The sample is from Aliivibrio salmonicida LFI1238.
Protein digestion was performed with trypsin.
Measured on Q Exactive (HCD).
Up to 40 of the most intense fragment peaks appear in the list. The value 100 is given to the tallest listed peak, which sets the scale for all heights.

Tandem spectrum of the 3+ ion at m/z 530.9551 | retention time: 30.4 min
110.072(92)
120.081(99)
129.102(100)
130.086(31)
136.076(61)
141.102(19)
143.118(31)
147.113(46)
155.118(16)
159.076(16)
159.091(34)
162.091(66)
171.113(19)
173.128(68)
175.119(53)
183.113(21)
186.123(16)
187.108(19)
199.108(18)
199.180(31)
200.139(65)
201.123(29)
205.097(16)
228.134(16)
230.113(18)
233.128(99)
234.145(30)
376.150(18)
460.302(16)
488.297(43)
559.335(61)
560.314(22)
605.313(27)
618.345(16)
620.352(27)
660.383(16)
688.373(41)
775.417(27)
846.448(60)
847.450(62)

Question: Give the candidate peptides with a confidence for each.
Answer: RLAFAEQGIEELSK
Est. probability: 0.99

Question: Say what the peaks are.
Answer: imm F 120.081; y1-H2O 129.102; y1-NH3 130.086; y1 147.113; y2 234.145; a4 460.302; b4 488.297; b5 559.335; y5 605.313; a6 660.383; b6 688.373; y7 775.417

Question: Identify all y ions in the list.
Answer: y1, y2, y5 and y7.

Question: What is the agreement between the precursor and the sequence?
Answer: The theoretical m/z is 530.9544, which gives an error of +1.3 ppm.

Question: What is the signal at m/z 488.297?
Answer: Peak m/z 488.297 -> b4: the first 4 residues (RLAF), charge 1+.